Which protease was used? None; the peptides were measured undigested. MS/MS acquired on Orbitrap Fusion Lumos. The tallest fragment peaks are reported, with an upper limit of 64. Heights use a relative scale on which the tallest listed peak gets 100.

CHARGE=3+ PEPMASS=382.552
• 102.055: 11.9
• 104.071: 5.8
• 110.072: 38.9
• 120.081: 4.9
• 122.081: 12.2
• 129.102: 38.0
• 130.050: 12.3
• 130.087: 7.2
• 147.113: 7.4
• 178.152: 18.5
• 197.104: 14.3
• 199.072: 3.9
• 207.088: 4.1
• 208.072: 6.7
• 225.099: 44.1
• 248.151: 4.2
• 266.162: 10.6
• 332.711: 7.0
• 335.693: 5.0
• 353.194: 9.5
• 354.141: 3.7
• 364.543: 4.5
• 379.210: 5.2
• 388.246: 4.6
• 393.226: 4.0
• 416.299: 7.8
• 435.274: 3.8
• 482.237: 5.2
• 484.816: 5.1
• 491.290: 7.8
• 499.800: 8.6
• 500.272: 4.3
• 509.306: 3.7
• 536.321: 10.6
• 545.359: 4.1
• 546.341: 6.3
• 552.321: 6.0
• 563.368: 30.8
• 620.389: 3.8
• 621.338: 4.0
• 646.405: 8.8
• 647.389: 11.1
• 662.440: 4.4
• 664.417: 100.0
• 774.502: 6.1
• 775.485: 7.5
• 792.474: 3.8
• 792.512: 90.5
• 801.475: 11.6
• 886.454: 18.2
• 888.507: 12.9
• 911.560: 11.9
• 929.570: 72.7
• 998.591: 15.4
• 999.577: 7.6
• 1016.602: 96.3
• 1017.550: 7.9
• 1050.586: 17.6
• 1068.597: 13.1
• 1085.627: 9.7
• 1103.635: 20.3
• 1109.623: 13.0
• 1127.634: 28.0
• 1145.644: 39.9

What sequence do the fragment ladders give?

Neutral precursor mass: 1144.634 Da, from m/z 382.552 at charge 3+.

y ions, from the C-terminus, starting at water plus a proton (19.018):
y1 147.113: +128.095 = K
y3 416.299: +269.186 = a gap (could be L/I + R, in either order)
y4 563.368: +147.069 = F
y5 664.417: +101.049 = T
y6 792.512: +128.095 = K
y7 929.570: +137.058 = H
y8 1016.602: +87.032 = S
The gap from the last y ion to the whole peptide (MH+) is 129.04, which corresponds to perhaps E

b ions in order from the N-terminus, measured from a proton (1.007):
b1 130.050: +129.043 = perhaps E
b3 354.141: +224.091 = a gap (could be H + S, in either order)
b4 482.237: +128.096 = K
b ion 886.454: +404.217 = a gap that this step does not resolve
Delta (MH+ - H2O - last b): 241.18 = a gap (could be K + L/I, in either order)

The complement of y 416.299 lies 156.10 from b 886.454: R
The complement of y 147.113 lies 113.08 from b 886.454: L/I

These singly charged ions give only part of the sequence: <129.043>SHKTFRLK. Any L could be I.

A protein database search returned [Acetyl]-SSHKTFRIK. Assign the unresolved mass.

129.043 = [Acetyl]-S (calculated 129.043)
The peptide's calculated mass is 1144.635 Da.

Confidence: 99%
Explained peaks: y1 at 147.113, y3 at 416.299, y4 at 563.368, y5 at 664.417, y5^2 at 332.711, y6 at 792.512, y7 at 929.570, y8 at 1016.602, b1 at 130.050, b3 at 354.141, b4 at 482.237, b7 at 886.454, b8^2 at 500.272, y1-H2O at 129.102, y1-NH3 at 130.087, y4-H2O at 545.359, y4-NH3 at 546.341, y5-H2O at 646.405, y5-NH3 at 647.389, y6-H2O at 774.502, y6-NH3 at 775.485, y6-NH3^2 at 388.246, y7-H2O at 911.560, y8-H2O at 998.591, y8-NH3 at 999.577, y8-H2O^2 at 499.800, b2-H2O at 199.072, a1 at 102.055, parent at 1145.644, int. SH-CO at 197.104, int. SH-H2O at 207.088, int. SH at 225.099, int. HK at 266.162, int. SHK at 353.194, immonium H at 110.072, immonium F at 120.081